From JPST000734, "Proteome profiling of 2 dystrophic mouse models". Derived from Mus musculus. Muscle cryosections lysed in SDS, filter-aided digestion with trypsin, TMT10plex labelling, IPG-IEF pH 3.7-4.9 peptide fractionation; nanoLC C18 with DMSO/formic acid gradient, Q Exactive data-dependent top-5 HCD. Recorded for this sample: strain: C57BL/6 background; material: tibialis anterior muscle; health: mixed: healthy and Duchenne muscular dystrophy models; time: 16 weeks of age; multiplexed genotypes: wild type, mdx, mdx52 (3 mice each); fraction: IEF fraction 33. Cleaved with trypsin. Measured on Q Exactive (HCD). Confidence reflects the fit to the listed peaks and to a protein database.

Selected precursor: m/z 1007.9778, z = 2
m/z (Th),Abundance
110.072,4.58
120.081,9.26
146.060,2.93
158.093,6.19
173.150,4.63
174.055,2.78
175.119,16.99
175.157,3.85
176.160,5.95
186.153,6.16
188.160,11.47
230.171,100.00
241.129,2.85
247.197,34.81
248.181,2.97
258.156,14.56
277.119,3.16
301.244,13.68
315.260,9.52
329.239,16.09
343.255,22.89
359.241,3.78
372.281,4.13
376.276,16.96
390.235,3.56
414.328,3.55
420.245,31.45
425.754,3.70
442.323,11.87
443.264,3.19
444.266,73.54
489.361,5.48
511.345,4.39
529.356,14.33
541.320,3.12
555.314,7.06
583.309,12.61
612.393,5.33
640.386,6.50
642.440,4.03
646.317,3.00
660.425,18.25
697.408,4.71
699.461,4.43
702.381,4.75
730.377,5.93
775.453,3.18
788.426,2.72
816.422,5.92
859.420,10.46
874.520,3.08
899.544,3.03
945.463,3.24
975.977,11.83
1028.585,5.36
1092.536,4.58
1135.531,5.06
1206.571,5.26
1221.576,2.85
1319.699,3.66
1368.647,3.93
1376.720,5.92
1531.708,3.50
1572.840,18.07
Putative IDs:
  [TMT6plex]-W[Trp->Kynurenin]YFEFEAVTTGEM[Oxidation]R (confidence 0.90)
Elemental formula: C89[13C]4H132N19[15N]O28S
Calculated mass: 2013.9345 Da
Intensity explained: 41%
Cleavages seen: 7 of 13
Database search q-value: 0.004
Observed mass: 2013.941 Da
Matched peaks:
120.081 F immonium
158.093 y1-NH3
175.119 y1
230.171 whole tag
258.156 y2-CH4SO
420.245 b1
555.314 a2
583.309 b2
646.317 y6-CH4SO
702.381 a3
730.377 b3
816.422 y8-CH4SO
859.420 b4
945.463 y9-CH4SO
975.977 prec-CH4SO 2+
1092.536 y10-CH4SO
1135.531 b6
1206.571 b7
1221.576 y11-CH4SO
1368.647 y12-CH4SO
1531.708 y13-CH4SO